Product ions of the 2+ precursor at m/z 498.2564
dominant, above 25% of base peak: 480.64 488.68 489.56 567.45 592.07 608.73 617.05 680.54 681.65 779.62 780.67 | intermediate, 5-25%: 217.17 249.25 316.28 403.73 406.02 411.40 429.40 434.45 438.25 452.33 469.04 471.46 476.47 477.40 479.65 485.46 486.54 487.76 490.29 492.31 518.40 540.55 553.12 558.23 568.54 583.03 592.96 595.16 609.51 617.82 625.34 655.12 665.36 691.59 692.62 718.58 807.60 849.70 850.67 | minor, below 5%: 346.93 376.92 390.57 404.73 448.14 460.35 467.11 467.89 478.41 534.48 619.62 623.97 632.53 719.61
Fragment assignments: y6 (779.62) | precursor-H2O²⁺ (489.56) | y5 (680.54) | y4 (567.45) | y5+i (681.65) | y6+i (780.67) | b3 (316.28) | b2 (217.17) | y3 (438.25) | b7 (849.70) | b4 (429.40) | y4+i (568.54) | b4-H2O (411.40) | b7+i (850.67)
Call: TDVLEYQK
Conf.: high
PTMs: none; Chemical formula: C44H70N10O16; Theoretical neutral mass: 994.4971 Da; Protein: alpha,alpha-trehalose-phosphate synthase (UDP-forming) (TPS2, D8T2E5); Location: 436-443; Organism: Selaginella moellendorffii; Order not shown by the fragments: T1-D2, Y6-Q7

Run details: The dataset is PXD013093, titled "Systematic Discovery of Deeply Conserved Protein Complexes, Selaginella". Source species: Selaginella moellendorffii. Enzyme used for proteolysis: trypsin. Which instrument? Orbitrap Fusion Lumos. Fragment m/z values are accurate only to about 0.5.